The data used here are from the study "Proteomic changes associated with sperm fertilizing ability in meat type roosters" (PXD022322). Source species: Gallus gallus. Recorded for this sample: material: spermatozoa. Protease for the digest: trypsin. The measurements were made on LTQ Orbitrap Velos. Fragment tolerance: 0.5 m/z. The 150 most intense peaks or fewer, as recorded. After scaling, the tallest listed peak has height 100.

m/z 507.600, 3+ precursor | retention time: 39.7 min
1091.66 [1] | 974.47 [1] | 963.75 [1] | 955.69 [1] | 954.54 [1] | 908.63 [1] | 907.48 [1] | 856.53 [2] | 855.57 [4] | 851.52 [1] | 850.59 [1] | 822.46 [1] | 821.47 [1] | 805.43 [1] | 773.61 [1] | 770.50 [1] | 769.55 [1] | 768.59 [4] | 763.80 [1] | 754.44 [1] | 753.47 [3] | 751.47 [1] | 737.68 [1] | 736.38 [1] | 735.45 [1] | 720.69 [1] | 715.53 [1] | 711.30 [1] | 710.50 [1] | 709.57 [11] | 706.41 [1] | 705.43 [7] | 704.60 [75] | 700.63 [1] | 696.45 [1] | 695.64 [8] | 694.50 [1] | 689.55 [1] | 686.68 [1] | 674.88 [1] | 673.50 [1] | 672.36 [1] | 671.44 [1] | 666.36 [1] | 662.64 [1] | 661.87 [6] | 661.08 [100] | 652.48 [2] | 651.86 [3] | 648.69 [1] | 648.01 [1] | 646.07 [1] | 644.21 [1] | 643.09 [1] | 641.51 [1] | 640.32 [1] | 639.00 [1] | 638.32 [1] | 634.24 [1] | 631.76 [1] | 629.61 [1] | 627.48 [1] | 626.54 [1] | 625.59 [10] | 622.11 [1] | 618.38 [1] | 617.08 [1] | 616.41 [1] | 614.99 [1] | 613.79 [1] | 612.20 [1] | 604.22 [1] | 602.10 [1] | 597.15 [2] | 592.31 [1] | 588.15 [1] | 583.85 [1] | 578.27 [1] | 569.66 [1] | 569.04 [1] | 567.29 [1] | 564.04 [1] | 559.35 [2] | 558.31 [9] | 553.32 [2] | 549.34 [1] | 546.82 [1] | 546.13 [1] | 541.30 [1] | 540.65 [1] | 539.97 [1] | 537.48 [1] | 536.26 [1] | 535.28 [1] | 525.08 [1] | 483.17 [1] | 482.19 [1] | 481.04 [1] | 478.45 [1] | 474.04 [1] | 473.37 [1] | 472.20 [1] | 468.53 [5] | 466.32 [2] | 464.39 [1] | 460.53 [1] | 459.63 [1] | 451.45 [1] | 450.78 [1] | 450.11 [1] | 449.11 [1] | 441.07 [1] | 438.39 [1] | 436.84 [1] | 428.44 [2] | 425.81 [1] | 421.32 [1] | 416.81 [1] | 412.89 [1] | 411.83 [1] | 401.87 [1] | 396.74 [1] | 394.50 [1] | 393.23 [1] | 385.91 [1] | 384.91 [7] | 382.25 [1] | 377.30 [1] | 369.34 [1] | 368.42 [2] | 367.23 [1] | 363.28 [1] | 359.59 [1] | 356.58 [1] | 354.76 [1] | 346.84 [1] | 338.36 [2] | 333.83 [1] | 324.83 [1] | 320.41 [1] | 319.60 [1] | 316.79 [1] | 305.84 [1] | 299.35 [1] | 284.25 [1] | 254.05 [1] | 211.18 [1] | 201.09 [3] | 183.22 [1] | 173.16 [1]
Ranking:
#1 ISAGTHVSPLGYYR, 99%
Modifications: none
Cleavages seen: 6 of 13
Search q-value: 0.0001
Source protein: Radial spoke head component 4A (LOC107049033, A0A8V0YSE6)
Organism: Gallus gallus
Residues whose order the peaks leave open: G4-V7, P9-L10, G11-R14
Peak assignments: 558.31 is y4 | 768.59 is y6 | 384.91 is y6++ | 855.57 is y7 | 428.44 is y7++ | 625.59 is y11++ | 661.08 is y12++ | 704.60 is y13++ | 201.09 is b2 | 753.47 is b8 | 651.86 is y12-H2O++ | 695.64 is y13-H2O++ | 559.35 is y4 iso1 | 754.44 is b8 iso1 | 769.55 is y6 iso1 | 856.53 is y7 iso1